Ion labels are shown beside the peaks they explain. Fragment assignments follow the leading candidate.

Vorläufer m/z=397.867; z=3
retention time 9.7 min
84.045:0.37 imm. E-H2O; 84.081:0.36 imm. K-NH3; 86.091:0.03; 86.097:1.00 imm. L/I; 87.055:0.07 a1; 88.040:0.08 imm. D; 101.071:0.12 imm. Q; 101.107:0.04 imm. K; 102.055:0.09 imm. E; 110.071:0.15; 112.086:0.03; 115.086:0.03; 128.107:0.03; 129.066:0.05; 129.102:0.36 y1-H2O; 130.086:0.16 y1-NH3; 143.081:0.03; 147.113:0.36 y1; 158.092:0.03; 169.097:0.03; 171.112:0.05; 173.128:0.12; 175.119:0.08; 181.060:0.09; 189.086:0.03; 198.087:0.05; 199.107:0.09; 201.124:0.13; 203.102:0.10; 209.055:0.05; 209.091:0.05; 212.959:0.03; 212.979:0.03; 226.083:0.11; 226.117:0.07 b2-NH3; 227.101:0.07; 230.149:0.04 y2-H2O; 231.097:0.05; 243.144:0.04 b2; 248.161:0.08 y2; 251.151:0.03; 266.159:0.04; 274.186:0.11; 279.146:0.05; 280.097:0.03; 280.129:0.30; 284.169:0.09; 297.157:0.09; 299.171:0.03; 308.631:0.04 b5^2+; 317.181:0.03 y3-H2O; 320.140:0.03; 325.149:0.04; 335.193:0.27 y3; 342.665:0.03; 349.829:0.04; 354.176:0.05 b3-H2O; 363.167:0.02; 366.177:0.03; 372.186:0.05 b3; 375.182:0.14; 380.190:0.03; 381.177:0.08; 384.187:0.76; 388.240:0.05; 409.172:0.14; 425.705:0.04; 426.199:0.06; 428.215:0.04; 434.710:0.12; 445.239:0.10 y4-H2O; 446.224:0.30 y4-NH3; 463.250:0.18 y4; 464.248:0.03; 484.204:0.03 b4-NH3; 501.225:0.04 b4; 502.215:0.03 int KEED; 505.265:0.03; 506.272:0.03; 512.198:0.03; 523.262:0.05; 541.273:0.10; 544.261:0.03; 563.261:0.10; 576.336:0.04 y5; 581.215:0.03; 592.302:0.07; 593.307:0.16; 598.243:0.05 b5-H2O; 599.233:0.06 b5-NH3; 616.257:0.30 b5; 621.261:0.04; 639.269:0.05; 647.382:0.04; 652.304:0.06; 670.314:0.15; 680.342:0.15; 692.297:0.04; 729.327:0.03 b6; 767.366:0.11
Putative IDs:
1. NKEEDLQSTK (0.99)
Modified residues: none | Molecular formula: C48H82N14O21 | Monoisotopic mass: 1190.5779 Da | Intensity explained: 48% | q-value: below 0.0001 | Source protein: Endoplasmic reticulum lectin (ERLEC1, A0AAA9SSZ3) | Neutral mass: 1190.579 Da

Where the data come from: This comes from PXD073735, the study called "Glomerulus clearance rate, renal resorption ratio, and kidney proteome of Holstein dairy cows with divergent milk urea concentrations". Biological source: Bos taurus. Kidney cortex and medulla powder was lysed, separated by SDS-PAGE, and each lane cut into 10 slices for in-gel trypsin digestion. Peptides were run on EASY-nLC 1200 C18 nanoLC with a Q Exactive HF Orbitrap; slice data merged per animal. Conditions of this sample: strain: German Holstein; material: kidney cortex and medulla; medium: total mixed ration, 15% crude protein. Proteolysis was carried out with trypsin. MS/MS acquired on Q Exactive HF.